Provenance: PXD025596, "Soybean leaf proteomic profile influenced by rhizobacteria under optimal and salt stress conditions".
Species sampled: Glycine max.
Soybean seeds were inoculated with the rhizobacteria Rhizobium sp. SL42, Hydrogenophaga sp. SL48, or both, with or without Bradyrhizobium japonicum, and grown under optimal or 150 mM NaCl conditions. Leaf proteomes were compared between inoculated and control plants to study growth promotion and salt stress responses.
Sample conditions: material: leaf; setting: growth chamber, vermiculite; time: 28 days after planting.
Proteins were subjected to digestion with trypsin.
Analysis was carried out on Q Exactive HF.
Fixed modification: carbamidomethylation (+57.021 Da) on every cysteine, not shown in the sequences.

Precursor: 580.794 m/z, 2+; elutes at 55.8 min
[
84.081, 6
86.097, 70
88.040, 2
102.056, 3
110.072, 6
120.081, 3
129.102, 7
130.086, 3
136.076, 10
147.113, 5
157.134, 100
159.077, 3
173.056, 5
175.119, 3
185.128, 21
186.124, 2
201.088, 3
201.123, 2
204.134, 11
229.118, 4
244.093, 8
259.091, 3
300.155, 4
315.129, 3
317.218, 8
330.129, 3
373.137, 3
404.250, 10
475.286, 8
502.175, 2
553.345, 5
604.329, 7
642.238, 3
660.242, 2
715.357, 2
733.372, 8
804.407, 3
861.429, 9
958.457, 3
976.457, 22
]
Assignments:
- 147.113: y1
- 204.134: y2
- 317.218: y3
- 404.250: y4
- 475.286: y5
- 604.329: y6
- 733.372: y7
- 804.407: y8
- 861.429: y9
- 976.457: y10
- 185.128: b2
- 300.155: b3
- 129.102: y1-H2O
- 130.086: y1-NH3
- 186.124: y2-H2O
- 715.357: y7-H2O
- 157.134: a2
- 159.077: int(AS)
- 173.056: int(DG)
- 201.088: int(AE)
- 201.123: int(SL)
- 229.118: int(ID)
- 244.093: int(DGA)
- 259.091: int(EE)
- 330.129: int(AEE)
- 373.137: int(DGAE)
- 84.081: imm. K-NH3
- 86.097: imm. L/I
- 88.040: imm. D
- 102.056: imm. E
Match: AIDGAEEASLGK [50%]; AIDGAEEASIGK [50%]
The I/L forms fit the peaks equally well.
Observed mass: 1159.573 Da